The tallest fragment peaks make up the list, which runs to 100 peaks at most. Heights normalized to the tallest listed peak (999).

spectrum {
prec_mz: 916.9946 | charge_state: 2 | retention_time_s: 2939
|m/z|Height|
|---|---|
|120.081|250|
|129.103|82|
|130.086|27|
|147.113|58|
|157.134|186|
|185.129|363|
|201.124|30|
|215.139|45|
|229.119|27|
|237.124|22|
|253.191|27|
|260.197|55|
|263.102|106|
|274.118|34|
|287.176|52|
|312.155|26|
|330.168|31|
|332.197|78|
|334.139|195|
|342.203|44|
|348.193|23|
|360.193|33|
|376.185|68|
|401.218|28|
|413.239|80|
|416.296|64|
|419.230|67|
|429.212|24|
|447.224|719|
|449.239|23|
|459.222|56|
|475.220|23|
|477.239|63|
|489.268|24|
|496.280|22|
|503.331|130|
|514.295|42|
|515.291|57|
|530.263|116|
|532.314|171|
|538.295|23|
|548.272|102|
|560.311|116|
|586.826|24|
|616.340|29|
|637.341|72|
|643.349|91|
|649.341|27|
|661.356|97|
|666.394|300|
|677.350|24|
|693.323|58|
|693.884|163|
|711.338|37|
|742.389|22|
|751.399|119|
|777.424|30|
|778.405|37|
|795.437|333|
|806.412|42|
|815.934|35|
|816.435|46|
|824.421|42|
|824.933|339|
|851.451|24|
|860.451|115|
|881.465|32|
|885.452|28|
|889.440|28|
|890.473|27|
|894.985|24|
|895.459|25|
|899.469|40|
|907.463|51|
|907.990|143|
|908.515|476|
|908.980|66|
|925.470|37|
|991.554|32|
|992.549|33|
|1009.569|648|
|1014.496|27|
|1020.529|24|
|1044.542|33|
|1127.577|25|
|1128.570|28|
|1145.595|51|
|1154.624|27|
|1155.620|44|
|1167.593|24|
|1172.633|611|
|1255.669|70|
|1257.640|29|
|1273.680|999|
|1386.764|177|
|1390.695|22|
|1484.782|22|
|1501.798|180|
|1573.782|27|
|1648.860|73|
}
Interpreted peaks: y10 1273.68, b4 447.22, y8 1009.57, y9 1172.63, y7 908.52, b2 185.13, y13 2+ 824.93, y6 795.44, y5 666.39, Imm-F 120.08, internal-AFD 334.14, a2 157.13, y12 1501.80, y11 1386.76, a5 532.31, y11 2+ 693.88, p-H2O 2+ 907.99, y4 503.33, y12 2+ 751.40, b5 560.31, y14 2+ 860.45, internal-FD 263.10, b6 661.36, b6-H2O 643.35, y1-H2O 129.10, b3 332.20, y13 1648.86, y10 2+ 637.34, y10-H2O 1255.67, internal-FDI 376.19, a4 419.23, y3 416.30, y1 147.11, y2 260.20, b8-H2O 907.46, y13-H2O 2+ M+1 816.44, internal-IT 215.14, b7-H2O 806.41, b7 824.42, b8 925.47, y6-NH3 778.41, y13-H2O 2+ 815.93, y8-NH3 992.55, y8-H2O 991.55, internal-DIT 330.17, y6-H2O 777.42, internal-DI-CO 201.12, b13 1573.78, y9-H2O 1154.62, internal-DI 229.12, y1-NH3 130.09, internal-DIT-H2O 312.16, b4-H2O 429.21, y14-H2O 2+ 851.45, y9 2+ 586.83, b10 1167.59, y8-H2O 2+ 496.28, y12-H2O 2+ 742.39
Matches:
1) LAFDITYTLEYSRLK (prob. 0.99)
Modifications: none
Chemical formula: C86H133N19O25
Explained intensity: 84%
Bond coverage: 14 of 14
Residues the ladder does not order: none

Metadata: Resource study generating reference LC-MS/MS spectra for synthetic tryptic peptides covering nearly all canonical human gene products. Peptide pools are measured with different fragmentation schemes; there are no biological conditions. Recorded for this sample: run type: standard. How were the ions fragmented? By HCD. Origin: chemical peptide synthesis.